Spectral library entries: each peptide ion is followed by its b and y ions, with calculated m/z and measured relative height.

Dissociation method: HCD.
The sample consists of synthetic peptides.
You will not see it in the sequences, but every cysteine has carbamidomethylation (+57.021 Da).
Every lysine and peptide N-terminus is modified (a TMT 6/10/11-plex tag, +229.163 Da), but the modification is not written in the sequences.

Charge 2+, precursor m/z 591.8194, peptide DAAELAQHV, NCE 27
• MZ:928.494; i:93.02; ion:b7
• MZ:838.442; i:2.00; ion:y8
• MZ:800.435; i:37.01; ion:b6
• MZ:729.398; i:21.00; ion:b5
• MZ:616.314; i:18.99; ion:b4
• MZ:567.325; i:6.00; ion:y5
• MZ:533.280; i:100.00; ion:b8^2
• MZ:487.271; i:2.00; ion:b3
• MZ:454.241; i:5.00; ion:y4
• MZ:416.234; i:2.00; ion:b2
• MZ:383.204; i:7.00; ion:y3
• MZ:345.197; i:4.00; ion:b1
• MZ:255.145; i:85.99; ion:y2

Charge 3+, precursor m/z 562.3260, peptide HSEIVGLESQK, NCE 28
• MZ:1094.604; i:4.00; ion:b8
• MZ:989.583; i:2.00; ion:y7
• MZ:965.562; i:8.00; ion:b7
• MZ:890.514; i:13.00; ion:y6
• MZ:852.478; i:33.01; ion:b6
• MZ:833.493; i:3.00; ion:y5
• MZ:795.456; i:22.00; ion:b5
• MZ:720.409; i:33.01; ion:y4
• MZ:696.388; i:28.00; ion:b4
• MZ:591.366; i:73.00; ion:y3
• MZ:583.304; i:24.00; ion:b3
• MZ:547.806; i:23.00; ion:b8^2
• MZ:504.334; i:30.00; ion:y2
• MZ:495.295; i:3.00; ion:y7^2
• MZ:483.285; i:17.00; ion:b7^2
• MZ:454.261; i:1.00; ion:b2
• MZ:445.761; i:2.00; ion:y6^2
• MZ:426.742; i:100.00; ion:b6^2
• MZ:417.250; i:3.00; ion:y5^2
• MZ:398.232; i:14.00; ion:b5^2
• MZ:376.276; i:49.00; ion:y1
• MZ:367.229; i:3.00; ion:b1
• MZ:360.708; i:3.00; ion:y4^2
• MZ:348.698; i:29.00; ion:b4^2
• MZ:296.187; i:10.00; ion:y3^2
• MZ:292.156; i:13.00; ion:b3^2
• MZ:252.671; i:5.00; ion:y2^2

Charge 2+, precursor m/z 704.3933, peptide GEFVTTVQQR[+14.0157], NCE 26
• MZ:1219.652; i:38.99; ion:b9
• MZ:1091.593; i:41.99; ion:b8
• MZ:992.552; i:74.02; ion:y8
• MZ:963.535; i:58.98; ion:b7
• MZ:864.466; i:30.00; ion:b6
• MZ:845.484; i:28.00; ion:y7
• MZ:763.419; i:49.00; ion:b5
• MZ:746.416; i:66.99; ion:y6
• MZ:662.371; i:85.01; ion:b4
• MZ:645.368; i:33.01; ion:y5
• MZ:563.303; i:33.01; ion:b3
• MZ:416.234; i:100.00; ion:b2
• MZ:189.135; i:89.01; ion:y1